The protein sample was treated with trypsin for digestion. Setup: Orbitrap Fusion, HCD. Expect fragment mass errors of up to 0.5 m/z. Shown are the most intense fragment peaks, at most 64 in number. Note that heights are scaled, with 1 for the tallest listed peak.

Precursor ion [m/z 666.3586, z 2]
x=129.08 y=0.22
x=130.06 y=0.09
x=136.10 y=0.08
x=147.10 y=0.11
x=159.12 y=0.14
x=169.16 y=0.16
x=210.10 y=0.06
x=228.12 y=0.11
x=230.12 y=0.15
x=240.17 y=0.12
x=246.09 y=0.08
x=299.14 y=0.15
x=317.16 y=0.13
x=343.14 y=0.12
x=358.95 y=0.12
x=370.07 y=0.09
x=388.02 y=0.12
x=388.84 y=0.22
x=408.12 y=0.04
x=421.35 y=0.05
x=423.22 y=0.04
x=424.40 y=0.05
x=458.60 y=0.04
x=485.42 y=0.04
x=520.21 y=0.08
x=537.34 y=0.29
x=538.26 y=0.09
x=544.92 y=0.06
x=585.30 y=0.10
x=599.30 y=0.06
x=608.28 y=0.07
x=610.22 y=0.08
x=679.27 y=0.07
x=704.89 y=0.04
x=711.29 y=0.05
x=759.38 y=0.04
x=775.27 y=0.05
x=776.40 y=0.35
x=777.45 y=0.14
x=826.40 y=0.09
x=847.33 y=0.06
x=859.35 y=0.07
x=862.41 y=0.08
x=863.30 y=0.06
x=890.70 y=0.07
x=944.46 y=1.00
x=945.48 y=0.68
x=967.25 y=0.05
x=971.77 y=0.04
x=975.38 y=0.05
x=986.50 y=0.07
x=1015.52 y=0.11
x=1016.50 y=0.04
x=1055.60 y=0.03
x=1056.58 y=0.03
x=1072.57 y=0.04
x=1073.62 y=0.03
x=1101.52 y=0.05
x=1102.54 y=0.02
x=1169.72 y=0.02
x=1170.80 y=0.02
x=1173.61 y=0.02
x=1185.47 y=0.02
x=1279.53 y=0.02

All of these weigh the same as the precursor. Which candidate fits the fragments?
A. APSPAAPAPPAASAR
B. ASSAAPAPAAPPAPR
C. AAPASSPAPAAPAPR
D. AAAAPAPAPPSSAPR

B - ASSAAPAPAAPPAPR. How many b and y ions match? 3 for A, 16 for B, 6 for C and 2 for D.

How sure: high
Peaks accounted for:
159.12 b2
228.12 b3-H2O
246.09 b3
299.14 b4-H2O
317.16 b4
343.14 y3
370.07 b5-H2O
388.02 b5
388.84 y8(2+)
423.22 y4-NH3
424.40 y9(2+)
520.21 y5-NH3
537.34 y5
608.28 y6
679.27 y7
759.38 y8-NH3
776.40 y8
777.45 y8 iso1
847.33 y9
944.46 y10
945.48 y10 iso1
1015.52 y11
1016.50 y11 iso1
1173.61 y13